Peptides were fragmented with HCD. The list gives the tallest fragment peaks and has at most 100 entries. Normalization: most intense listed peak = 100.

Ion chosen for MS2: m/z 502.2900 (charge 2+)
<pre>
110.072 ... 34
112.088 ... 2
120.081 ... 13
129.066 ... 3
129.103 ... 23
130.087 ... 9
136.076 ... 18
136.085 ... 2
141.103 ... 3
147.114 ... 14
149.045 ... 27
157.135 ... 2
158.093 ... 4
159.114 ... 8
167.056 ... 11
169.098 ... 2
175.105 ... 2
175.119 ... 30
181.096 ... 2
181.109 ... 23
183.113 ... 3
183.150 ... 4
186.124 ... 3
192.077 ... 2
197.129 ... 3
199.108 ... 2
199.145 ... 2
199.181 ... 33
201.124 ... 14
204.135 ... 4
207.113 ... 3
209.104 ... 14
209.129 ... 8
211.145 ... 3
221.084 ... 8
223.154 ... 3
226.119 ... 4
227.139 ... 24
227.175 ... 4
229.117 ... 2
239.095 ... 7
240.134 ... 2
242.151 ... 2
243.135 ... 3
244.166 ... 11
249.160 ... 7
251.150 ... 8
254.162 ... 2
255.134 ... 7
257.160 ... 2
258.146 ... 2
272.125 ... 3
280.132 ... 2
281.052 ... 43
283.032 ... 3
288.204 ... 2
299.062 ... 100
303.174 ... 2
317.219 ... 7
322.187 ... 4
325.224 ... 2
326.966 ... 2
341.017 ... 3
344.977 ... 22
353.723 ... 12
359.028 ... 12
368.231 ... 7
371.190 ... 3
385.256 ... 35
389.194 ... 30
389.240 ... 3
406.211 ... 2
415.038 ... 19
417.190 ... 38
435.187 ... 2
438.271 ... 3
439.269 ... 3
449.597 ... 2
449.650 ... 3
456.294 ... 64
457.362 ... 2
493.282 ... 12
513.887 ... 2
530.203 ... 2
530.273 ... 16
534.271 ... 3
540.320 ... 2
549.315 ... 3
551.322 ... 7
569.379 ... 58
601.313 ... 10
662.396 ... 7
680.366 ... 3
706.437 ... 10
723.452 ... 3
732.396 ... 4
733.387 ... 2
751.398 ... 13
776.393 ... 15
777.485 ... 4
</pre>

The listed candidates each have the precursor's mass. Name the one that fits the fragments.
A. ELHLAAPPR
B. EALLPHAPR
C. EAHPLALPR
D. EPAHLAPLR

D fits best. Matches (b and y ions) = 4 for A, 2 for B, 5 for C and 8 for D.

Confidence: 99%
Matched peaks: 110.07 = imm. H, 112.09 = imm. R-NH3, 158.09 = y1-NH3, 175.12 = y1, 199.11 = a2, 280.13 = b3-H2O, 288.20 = y2, 322.19 = int AHL, 353.72 = y6++, 368.23 = y3-NH3, 385.26 = y3, 389.24 = y7++, 417.19 = b4-H2O, 439.27 = y4-NH3, 456.29 = y4, 493.28 = precursor-H2O++, 530.27 = b5-H2O, 569.38 = y5, 601.31 = b6-H2O, 706.44 = y6